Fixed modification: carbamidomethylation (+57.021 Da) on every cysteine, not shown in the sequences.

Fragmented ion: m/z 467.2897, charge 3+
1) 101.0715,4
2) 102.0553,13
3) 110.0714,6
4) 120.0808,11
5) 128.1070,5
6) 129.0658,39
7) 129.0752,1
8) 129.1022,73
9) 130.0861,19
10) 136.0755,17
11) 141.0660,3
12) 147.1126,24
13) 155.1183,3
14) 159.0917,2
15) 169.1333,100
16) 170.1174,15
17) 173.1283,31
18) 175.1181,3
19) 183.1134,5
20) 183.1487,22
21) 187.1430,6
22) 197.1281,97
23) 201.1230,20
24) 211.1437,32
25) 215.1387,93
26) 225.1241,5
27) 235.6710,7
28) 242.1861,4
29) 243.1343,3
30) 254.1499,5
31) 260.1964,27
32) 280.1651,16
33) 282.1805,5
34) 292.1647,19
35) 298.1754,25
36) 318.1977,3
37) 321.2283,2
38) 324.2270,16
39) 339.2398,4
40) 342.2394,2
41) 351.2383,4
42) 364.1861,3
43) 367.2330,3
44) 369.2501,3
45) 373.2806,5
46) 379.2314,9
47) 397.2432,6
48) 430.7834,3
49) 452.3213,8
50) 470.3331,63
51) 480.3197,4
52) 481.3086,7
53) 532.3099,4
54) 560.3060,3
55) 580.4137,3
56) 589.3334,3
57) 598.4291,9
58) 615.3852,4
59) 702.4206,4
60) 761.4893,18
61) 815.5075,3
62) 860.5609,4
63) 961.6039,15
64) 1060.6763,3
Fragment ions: {"a1": 102.0553, "y1-18": 129.1022, "y1-17": 130.0861, "imm Y": 136.0755, "y1": 147.1126, "y3(2+)": 187.1430, "a2": 215.1387, "b2-18": 225.1241, "y4(2+)": 235.6710, "y2-18": 242.1861, "b2": 243.1343, "y2": 260.1964, "int PVT-18": 280.1651, "int PVT": 298.1754, "int PII": 324.2270, "int KPI": 339.2398, "int TVY": 364.1861, "y3": 373.2806, "int PVTV": 397.2432, "y7(2+)": 430.7834, "y4-18": 452.3213, "y4": 470.3331, "y8(2+)": 481.3086, "int PVTVY": 560.3060, "y5": 598.4291, "y6": 761.4893, "y7": 860.5609, "y8": 961.6039, "y9": 1060.6763}
What it could be: {"EIPVTVYKPIIK": "99%"}
Modified residues: none
Molecular formula: C68H114N14O17
Monoisotopic mass: 1398.8486 Da
Share of listed intensity explained: 51%
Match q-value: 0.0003
Species: Homo sapiens
Neutral mass: 1398.847 Da
Stretches of unproven order: E1-I2

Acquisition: Sample species: Homo sapiens. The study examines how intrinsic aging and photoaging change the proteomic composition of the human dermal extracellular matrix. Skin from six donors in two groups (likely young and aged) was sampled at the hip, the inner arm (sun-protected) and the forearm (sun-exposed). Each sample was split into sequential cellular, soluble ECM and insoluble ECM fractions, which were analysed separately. Cryo-milled skin was extracted step-wise into a cellular fraction (NaCl/CHAPS), a soluble ECM fraction (chaotrope) and an insoluble ECM fraction (CNBr digest). Each fraction was digested by FASP with trypsin and analysed by nanoLC C18 120-min gradient on an LTQ Orbitrap Velos with top-20 CID. Sample conditions: material: skin, inner arm (sun-protected). Proteins were digested with trypsin. Which instrument? LTQ Orbitrap Velos.